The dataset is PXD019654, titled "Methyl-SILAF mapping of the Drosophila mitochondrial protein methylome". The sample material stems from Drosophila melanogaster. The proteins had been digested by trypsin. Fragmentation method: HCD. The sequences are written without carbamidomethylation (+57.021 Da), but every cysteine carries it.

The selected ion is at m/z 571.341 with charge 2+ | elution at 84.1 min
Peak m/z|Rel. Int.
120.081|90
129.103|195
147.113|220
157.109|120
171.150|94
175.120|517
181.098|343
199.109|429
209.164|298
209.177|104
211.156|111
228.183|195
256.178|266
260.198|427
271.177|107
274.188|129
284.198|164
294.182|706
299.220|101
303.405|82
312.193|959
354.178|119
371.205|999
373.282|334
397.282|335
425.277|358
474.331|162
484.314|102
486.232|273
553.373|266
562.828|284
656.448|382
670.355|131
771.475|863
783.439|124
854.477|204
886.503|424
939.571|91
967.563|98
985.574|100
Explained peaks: 175.120 y1 | 656.448 y6 | 771.475 y7 | 886.503 y8 | 985.574 y9 | 256.178 b2 | 371.205 b3 | 486.232 b4 | 670.355 b6 | 783.439 b7 | 854.477 b8 | 967.563 b9 | 157.109 y1-18 | 271.177 y2-17 | 354.178 b3-17 | 228.183 a2 | 939.571 a9 | 562.828 prec-17^2+
Top hit: RVN[+0.9840]DIALAIR (very strong, 99%)
Molecular formula: C49H88N16O15
Matched intensity: 47%
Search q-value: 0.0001
Protein: Cytochrome c oxidase subunit 5A, mitochondrial (COX5A, Q94514)
Taxon: Drosophila melanogaster
Measured neutral mass: 1140.667 Da